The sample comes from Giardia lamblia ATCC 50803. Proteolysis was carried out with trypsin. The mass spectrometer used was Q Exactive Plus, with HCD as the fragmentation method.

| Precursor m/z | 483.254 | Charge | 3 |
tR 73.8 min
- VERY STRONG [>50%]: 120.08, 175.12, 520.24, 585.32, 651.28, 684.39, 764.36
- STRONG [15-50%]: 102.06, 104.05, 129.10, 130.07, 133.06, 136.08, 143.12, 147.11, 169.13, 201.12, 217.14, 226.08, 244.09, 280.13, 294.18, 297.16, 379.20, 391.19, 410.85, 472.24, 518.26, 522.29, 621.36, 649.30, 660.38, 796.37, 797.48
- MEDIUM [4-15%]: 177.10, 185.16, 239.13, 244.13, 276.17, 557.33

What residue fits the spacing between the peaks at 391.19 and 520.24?
The interval measures 129.05 and matches glutamate (E), residue mass 129.04.

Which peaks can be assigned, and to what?
E immonium = 102.06, M immonium = 104.05, y_1 = 175.12, b_2 = 244.13, y_3 = 391.19, b_4 = 472.24, y_4 = 520.24, a_5 = 557.33, b_5 = 585.32, y_5 = 651.28, b_6 = 684.39, y_6 = 764.36, b_7 = 797.48

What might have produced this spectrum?
1. KDDILVLMESER - 0.99

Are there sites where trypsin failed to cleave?
1, on the C-terminal side of K1.

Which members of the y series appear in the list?
y1, y3, y4, y5 and y6.

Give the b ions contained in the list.
b2, b4, b5, b6 and b7.

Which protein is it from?
Ribosomal protein S28 (GL50803_003570, A8B4F3, Giardia intestinalis), residues 47 to 58.